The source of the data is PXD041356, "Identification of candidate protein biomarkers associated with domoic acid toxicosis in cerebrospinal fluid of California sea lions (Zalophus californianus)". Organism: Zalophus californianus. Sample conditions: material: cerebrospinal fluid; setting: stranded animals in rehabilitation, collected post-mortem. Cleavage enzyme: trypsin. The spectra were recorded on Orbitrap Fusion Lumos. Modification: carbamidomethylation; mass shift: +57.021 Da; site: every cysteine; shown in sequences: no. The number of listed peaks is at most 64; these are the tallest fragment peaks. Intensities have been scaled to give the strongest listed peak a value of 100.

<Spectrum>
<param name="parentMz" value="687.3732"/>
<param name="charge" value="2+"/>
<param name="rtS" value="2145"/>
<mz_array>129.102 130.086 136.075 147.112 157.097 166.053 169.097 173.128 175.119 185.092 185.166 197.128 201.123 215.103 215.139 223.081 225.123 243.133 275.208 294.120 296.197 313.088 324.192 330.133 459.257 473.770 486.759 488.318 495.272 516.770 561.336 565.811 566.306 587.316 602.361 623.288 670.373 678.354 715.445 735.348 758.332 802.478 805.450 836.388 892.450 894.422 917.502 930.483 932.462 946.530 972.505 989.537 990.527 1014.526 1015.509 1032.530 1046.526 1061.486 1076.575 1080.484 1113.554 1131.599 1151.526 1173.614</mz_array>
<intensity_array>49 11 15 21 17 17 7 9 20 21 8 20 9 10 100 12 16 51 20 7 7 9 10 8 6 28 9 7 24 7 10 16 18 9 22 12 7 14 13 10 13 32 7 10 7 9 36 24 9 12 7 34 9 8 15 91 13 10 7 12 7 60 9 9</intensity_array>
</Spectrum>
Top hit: ELVDDSINNVKK
P(correct): 90%
PTMs: none | Chemical formula: C58H100N16O22 | Share of listed intensity explained: 56% | Cleavages seen: 9 of 11 | Taxon: Zalophus californianus | Order not fixed by the main ion series: E1-L2, N9-V10
Ions assigned:
  147.112 y1+
  275.208 y2+
  488.318 y4+
  602.361 y5+
  715.445 y6+
  802.478 y7+
  917.502 y8+
  459.257 y8++
  1032.530 y9+
  516.770 y9++
  1131.599 y10+
  566.306 y10++
  243.133 b2+
  129.102 y1-H2O+
  130.086 y1-NH3+
  1014.526 y9-H2O+
  1015.509 y9-NH3+
  225.123 b2-H2O+
  324.192 b3-H2O+
  215.139 a2+
  678.354 p-H2O++
  173.128 int(SI-CO)
  201.123 int(SI)
  215.103 int(VD)